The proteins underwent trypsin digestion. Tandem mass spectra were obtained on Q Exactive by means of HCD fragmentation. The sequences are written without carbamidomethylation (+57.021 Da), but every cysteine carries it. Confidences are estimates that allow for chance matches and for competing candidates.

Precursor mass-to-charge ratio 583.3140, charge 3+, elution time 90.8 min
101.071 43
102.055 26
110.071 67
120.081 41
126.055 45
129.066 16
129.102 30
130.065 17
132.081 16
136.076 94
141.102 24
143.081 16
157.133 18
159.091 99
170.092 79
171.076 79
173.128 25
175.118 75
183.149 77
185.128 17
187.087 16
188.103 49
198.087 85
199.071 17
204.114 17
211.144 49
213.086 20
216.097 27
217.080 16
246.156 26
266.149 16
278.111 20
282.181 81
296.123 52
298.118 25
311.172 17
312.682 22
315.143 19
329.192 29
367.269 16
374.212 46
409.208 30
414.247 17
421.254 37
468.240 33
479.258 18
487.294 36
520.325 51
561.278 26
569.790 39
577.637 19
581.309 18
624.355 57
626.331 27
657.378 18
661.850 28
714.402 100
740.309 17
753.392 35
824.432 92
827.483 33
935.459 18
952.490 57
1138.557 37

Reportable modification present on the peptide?
No reportable modification.

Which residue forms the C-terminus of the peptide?
It is arginine (R).

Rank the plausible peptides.
* QSPLALWQAEHIQAR (confidence 0.99)

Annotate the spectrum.
Imm-W = 159.091 | y7 = 824.432 | b2-H2O = 198.087 | int PLA = 282.181 | int PL-CO = 183.149 | y1 = 175.118 | Imm-H = 110.071 | y5 = 624.355 | y8 = 952.490 | b3-NH3 = 296.123 | a2 = 188.103 | int PL = 211.144 | y3 = 374.212 | a1 = 101.071 | y9^2+ = 569.790 | y4 = 487.294 | y6 = 753.392 | y8-NH3^2+ = 468.240 | b4-NH3 = 409.208 | y11^2+ = 661.850 | b2 = 216.097 | y10^2+ = 626.331 | Imm-E = 102.055 | y2 = 246.156 | y9-NH3^2+ = 561.278 | y5^2+ = 312.682 | precursor-NH3^3+ = 577.637 | int WQ = 315.143 | y8-NH3 = 935.459 | int LA-CO = 157.133 | b5-H2O = 479.258 | b2-NH3 = 199.071 | int LA = 185.128

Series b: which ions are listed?
b2.

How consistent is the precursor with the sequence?
Error in ppm: +2.1 (calculated m/z 583.3128).

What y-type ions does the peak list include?
y1, y2, y3, y4, y5, y6, y7, y8, y9, y10 and y11.

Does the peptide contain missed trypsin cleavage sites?
None present.